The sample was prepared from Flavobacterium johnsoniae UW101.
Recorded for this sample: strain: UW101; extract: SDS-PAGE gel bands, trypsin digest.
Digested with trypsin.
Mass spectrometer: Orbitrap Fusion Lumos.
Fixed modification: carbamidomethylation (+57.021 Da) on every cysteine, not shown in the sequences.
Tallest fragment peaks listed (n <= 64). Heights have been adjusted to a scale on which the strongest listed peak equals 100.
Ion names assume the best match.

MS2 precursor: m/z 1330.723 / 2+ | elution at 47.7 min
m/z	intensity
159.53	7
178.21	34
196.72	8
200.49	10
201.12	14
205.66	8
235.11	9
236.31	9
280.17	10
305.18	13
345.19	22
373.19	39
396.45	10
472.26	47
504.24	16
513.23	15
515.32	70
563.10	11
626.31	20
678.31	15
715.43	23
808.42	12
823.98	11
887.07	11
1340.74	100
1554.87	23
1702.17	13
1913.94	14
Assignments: 305.18: y3 | 515.32: y5 | 715.43: y7 | 1340.74: y13 | 1554.87: y15 | 201.12: b2 | 504.24: b5-H2O | 678.31: b7-H2O | 235.11: internal FS | 513.23: internal PNDSV | 626.31: internal PNDSVI
Matches:
* TVFSSSSPVTITIPNDSVISLPIGTK, probability 0.60
Observed mass: 2659.431 Da